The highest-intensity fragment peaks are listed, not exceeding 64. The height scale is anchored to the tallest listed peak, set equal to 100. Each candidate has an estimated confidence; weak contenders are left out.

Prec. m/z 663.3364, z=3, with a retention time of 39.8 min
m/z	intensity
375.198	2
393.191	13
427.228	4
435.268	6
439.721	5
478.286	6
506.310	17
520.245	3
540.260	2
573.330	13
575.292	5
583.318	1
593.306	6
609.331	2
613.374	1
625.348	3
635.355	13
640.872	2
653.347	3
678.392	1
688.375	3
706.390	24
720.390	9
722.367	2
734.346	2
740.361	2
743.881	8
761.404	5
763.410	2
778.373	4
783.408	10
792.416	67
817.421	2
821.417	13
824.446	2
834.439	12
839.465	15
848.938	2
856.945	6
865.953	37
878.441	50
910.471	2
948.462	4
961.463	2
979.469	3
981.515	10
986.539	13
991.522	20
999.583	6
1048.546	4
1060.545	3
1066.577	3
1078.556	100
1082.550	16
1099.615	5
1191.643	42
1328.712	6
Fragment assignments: {"y3+ +IFR": 435.268, "y4+ +A": 506.310, "y5+ +E": 635.355, "y6+ +A": 706.390, "y7+ +D": 821.417, "y8+ +G": 878.441, "y8++": 439.721, "y9+ +L": 991.522, "y10+ +S": 1078.556, "y11+ +I": 1191.643, "y12+ +H": 1328.712, "y14++ +GT": 743.881, "y15++ +P": 792.416, "y16++ +F": 865.953, "y6-H2O+": 688.375, "y10-H2O+": 1060.545, "y15-H2O++": 783.408, "y16-H2O++": 856.945, "b9-H2O+": 979.469, "b11-H2O++": 575.292, "int. PGTH": 393.191, "int. PGTHIS": 593.306}
Proposed peptides: {"EQFPGTHISLGDAEAIFR": "99%"}
Chemical formula: C89H134N24O28 | Error: +3.7 ppm | Matched intensity: 73% | Cleavages seen: 13 of 17 | Neutral mass: 1986.987 Da | Stretches of unproven order: E1-Q2, G5-T6, I16-R18

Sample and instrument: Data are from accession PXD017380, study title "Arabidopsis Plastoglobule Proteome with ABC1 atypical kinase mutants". The biological material was derived from Arabidopsis thaliana. Proteins were digested with trypsin. The mass spectrometer used for acquisition was Q Exactive.